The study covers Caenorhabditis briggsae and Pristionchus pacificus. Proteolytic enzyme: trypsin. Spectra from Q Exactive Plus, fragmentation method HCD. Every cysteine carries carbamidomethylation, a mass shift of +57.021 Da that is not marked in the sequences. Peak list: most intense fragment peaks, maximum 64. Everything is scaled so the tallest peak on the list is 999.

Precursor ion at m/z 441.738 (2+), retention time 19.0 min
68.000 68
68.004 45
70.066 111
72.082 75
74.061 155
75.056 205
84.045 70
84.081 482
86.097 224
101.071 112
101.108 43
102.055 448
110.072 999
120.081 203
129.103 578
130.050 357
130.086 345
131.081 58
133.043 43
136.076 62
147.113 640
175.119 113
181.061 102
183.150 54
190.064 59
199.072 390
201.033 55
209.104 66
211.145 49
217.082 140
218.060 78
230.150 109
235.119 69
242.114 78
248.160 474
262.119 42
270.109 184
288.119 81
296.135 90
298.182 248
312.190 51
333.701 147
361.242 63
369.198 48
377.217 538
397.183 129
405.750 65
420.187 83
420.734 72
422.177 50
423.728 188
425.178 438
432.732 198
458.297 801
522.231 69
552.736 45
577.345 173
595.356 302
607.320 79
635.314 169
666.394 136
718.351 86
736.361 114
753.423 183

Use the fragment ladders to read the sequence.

Precursor at m/z 441.738 and 2+, hence neutral mass 881.461 Da.

y series, read from the C-terminus, starting from water plus a proton (19.018):
y1 147.113: +128.095 = K
y2 248.160: +101.047 = T
y3 361.242: +113.082 = L/I
y4 458.297: +97.055 = P
y5 595.356: +137.059 = H
y6 666.394: +71.038 = A
y7 753.423: +87.029 = S
Delta (MH+ - last y): 129.05 = possibly E

b ladder (N-terminus first), start = proton (1.007):
b1 130.050: +129.043 = possibly E
b2 217.082: +87.032 = S
b3 288.119: +71.037 = A
b4 425.178: +137.059 = H
b5 522.231: +97.053 = P
b6 635.314: +113.083 = L/I
b7 736.361: +101.047 = T
Beyond the last b ion, up to the whole peptide (MH+, less water): 128.10 = K

From these steps alone: [129.043]SAHPLTK. Each L may be isoleucine.

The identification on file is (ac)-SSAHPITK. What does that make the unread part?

129.043: (ac)-S, 129.043 by calculation
Calculated mass 881.461 Da; observed 881.461 Da.

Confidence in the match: almost certain
Annotation: 110.072 = imm. H | 458.297 = y4 | 147.113 = y1 | 129.103 = y1-H2O | 377.217 = y7^2 | 84.081 = imm. K-NH3 | 248.160 = y2 | 102.055 = a1 | 425.178 = b4 | 199.072 = b2-H2O | 130.050 = b1 | 130.086 = y1-NH3 | 595.356 = y5 | 298.182 = y5^2 | 86.097 = imm. L/I | 432.732 = p-H2O^2 | 270.109 = b3-H2O | 753.423 = y7 | 577.345 = y5-H2O | 635.314 = b6 | 74.061 = imm. T | 333.701 = y6^2 | 217.082 = b2 | 666.394 = y6 | 397.183 = a4 | 736.361 = b7 | 70.066 = imm. P | 230.150 = y2-H2O | 296.135 = int. SAH | 718.351 = b7-H2O | 288.119 = b3 | 607.320 = a6 | 235.119 = int. HP | 522.231 = b5 | 209.104 = int. AH | 361.242 = y3 | 183.150 = int. PI-CO | 312.190 = int. PIT | 211.145 = int. PI | 101.108 = imm. K